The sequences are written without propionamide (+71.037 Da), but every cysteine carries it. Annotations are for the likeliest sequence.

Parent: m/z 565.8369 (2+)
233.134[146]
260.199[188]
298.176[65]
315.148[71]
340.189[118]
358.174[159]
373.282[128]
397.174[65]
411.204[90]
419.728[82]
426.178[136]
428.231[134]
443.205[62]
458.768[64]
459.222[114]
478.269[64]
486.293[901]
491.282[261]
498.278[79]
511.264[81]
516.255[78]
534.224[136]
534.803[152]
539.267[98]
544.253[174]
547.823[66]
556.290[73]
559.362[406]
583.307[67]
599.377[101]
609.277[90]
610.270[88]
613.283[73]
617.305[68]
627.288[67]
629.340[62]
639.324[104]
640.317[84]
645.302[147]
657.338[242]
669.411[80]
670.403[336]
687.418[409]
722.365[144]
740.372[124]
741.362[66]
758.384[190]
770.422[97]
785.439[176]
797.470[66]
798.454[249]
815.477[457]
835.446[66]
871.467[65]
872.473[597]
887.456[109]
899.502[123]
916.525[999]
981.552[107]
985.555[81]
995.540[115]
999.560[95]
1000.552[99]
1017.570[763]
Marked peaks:
- y2 +IK, 260.199
- y3 +L, 373.282
- y4 +W, 559.362
- y5 +Q, 687.418
- y6 +Q, 815.477
- y7 +T, 916.525
- y7²⁺, 458.768
- y8 +T, 1017.570
- b6, 758.384
- b7 +L, 871.467
- y6-NH3, 798.454
- y7-NH3, 899.502
- y8-H2O, 999.560
- y8-NH3, 1000.552
- b3-H2O, 298.176
- b6-H2O, 740.372
- b6-NH3, 741.362
- QW internal, 315.148
- TQQ internal, 358.174
- QWL internal, 428.231
- QQW internal, 443.205
- TTQQ internal, 459.222
- TQQW internal, 544.253
- QQWL internal, 556.290
Potential peptides:
  ITTQQWLIK (99%)
Mods: none | Elemental formula: C53H87N13O14 | Precursor mass error: +8.6 ppm | Bonds covered: 7 of 8 | From protein: ATP synthase F(0) complex subunit a (MT-ATP6, P00846) | Position in protein: 43-51 | Taxon: Homo sapiens | Measured neutral mass: 1129.659 Da | Specificity: one end was not made by the enzyme | Order not fixed by the main ion series: I8-K9

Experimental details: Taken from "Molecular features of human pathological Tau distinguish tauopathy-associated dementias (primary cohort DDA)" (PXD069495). organism=Homo sapiens. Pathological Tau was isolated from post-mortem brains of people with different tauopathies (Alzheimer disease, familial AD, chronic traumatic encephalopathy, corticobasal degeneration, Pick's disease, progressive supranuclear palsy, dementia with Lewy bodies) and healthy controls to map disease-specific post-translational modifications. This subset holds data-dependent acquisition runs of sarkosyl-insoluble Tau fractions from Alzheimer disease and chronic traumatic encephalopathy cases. Sample details: material: cerebral cortex; clinical group: chronic traumatic encephalopathy; extract: sarkosyl-insoluble fraction. Proteolytic enzyme: trypsin. The mass spectrometer used for acquisition was timsTOF Pro.